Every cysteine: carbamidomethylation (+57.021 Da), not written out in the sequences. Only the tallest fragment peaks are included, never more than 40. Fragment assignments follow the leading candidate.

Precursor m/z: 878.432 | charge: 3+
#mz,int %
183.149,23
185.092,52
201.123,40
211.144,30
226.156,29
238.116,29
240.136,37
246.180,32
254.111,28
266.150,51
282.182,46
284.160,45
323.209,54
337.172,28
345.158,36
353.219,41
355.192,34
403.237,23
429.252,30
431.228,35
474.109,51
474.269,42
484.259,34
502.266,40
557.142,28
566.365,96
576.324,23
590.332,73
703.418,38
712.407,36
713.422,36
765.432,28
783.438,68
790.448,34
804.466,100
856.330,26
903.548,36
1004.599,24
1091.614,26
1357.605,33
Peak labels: y2 at 246.180, y5 at 576.324, y7 at 790.448, y4-NH3 at 502.266
Likeliest peptide: PPSVYPLAPGCGDTTGSSVTLGCLVK (50%)

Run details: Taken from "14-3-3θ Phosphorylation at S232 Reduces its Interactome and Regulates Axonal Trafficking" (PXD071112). The sample originates from Mus musculus. Conditions of this sample: material: cerebral cortex; genotype: 14-3-3θ S232A knock-in; sex: male; time: 3 months of age; extract: anti-14-3-3θ immunoprecipitation. Proteolysis was carried out with trypsin. The mass spectrometer used was LTQ Orbitrap Velos, with HCD as the fragmentation method.